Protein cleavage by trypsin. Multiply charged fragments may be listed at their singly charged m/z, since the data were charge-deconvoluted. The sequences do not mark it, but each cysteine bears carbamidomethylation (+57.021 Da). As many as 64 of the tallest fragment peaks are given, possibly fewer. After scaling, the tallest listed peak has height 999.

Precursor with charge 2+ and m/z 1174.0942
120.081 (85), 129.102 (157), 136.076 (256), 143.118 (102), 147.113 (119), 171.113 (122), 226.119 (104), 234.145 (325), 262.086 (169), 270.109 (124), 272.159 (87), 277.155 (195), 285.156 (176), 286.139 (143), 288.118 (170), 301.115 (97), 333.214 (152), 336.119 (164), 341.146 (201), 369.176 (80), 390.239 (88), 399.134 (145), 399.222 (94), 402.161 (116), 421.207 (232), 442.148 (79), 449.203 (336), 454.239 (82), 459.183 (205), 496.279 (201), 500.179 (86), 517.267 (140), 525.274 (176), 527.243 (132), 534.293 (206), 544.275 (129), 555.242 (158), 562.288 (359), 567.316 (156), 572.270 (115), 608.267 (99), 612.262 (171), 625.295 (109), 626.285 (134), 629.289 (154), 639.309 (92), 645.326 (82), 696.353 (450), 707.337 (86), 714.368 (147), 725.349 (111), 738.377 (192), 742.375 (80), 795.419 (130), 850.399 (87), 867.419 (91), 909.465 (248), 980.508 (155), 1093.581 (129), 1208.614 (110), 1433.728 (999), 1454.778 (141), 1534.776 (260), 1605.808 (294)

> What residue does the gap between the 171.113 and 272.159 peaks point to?
The two peaks differ by 101.046; this matches threonine (T), residue mass 101.048.

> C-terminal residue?
Lysine, written K.

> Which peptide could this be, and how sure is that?
AVTGENGIATPQDLANVEAYVSK
Probability correct: 99%
Lower-ranked matches: none

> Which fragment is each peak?
129.102 y1-H2O, 136.076 imm Y, 143.118 a2, 147.113 y1, 171.113 b2, 226.119 internal PQ, 234.145 y2, 270.109 internal TGE-H2O, 272.159 b3, 285.156 internal NGI, 288.118 internal TGE, 301.115 internal GEN, 333.214 y3, 341.146 internal PQD, 402.161 internal TGEN, 421.207 internal AYVS, 496.279 y4, 544.275 a6, 555.242 b6-NH3, 567.316 y5, 572.270 b6, 612.262 b7-NH3, 629.289 b7, 639.309 internal PQDLAN, 696.353 y6, 725.349 b8-NH3, 742.375 b8, 795.419 y7, 909.465 y8, 980.508 y9, 1093.581 y10, 1208.614 y11, 1433.728 y13, 1534.776 y14, 1605.808 y15